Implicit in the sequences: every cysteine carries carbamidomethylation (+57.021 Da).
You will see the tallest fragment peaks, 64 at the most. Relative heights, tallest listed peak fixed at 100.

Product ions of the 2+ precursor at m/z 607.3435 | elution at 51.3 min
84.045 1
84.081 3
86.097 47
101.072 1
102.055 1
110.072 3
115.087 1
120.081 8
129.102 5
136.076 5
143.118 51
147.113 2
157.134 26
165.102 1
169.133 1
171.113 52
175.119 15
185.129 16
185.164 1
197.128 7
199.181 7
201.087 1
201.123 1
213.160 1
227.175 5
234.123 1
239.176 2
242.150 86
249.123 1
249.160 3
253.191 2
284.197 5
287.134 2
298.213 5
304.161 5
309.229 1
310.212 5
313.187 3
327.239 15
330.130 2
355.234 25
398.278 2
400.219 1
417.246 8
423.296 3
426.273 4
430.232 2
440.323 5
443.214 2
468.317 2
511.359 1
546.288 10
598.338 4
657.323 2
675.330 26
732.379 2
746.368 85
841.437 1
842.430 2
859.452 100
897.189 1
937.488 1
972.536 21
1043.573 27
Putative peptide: GIAILAEEIER - confident
Mods: none
Formula: C53H92N14O18
Calculated monoisotopic mass: 1212.6714 Da
Share of listed intensity explained: 89%
Bond coverage: 9 of 10
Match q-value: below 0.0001
Order taken from the database: G1-I2
Peaks accounted for:
175.119 → y1
304.161 → y2
417.246 → y3
546.288 → y4
675.330 → y5
746.368 → y6
859.452 → y7
430.232 → y7++
972.536 → y8
1043.573 → y9
171.113 → b2
242.150 → b3
355.234 → b4
468.317 → b5
287.134 → y2-NH3
400.219 → y3-NH3
657.323 → y5-H2O
841.437 → y7-H2O
842.430 → y7-NH3
143.118 → a2
327.239 → a4
440.323 → a5
598.338 → precursor-H2O++
157.134 → int IA-CO
185.129 → int IA
199.181 → int IL-CO
201.087 → int AE
227.175 → int IL
298.213 → int IAI
330.130 → int AEE
443.214 → int LAEE
84.045 → imm(E-H2O)
86.097 → imm(L/I)
102.055 → imm(E)

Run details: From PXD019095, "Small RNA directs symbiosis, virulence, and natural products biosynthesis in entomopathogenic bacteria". The specimen is from Photorhabdus laumondii. Protease for the digest: trypsin. The mass spectrometer was Q Exactive.